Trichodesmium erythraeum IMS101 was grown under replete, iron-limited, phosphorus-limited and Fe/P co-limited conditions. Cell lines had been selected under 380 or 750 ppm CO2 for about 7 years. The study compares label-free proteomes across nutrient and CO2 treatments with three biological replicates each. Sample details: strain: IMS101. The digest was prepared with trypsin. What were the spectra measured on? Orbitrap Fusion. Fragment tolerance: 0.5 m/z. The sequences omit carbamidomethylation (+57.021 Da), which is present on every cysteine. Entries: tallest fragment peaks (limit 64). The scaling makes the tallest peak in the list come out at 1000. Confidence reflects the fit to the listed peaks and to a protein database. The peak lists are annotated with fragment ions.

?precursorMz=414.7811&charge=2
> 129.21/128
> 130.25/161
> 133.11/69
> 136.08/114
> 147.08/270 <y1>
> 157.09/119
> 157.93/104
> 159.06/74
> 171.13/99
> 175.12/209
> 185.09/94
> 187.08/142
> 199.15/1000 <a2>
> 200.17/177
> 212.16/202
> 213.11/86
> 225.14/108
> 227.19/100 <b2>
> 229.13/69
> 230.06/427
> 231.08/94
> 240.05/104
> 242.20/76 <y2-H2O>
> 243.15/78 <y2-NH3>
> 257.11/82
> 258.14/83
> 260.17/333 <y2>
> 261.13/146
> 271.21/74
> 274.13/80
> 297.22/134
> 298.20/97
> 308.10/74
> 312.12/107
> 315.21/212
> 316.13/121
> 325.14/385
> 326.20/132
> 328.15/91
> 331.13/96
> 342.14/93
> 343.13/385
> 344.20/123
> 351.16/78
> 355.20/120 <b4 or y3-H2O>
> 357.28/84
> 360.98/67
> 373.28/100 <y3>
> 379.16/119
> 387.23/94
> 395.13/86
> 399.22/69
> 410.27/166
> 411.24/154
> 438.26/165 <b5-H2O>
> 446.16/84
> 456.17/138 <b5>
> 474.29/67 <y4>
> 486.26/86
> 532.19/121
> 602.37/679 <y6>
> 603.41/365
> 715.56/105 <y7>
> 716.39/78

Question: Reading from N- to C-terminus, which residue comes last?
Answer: Lysine [K].

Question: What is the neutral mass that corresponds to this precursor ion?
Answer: Applying (m/z − 1.00728) × 2 yields 827.548 Da.

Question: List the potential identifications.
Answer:
  LIGATILK, 90%
  LLQLTIK, 10%
More than one sequence is compatible with the scan.

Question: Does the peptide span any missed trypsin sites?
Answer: Count: 0.

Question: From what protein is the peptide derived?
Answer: Twitching motility protein (Tery_4672, Q10VT4), residues 175 to 182.

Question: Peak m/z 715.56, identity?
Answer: m/z 715.56: y7, the last 7 residues (IGATILK), charge 1+.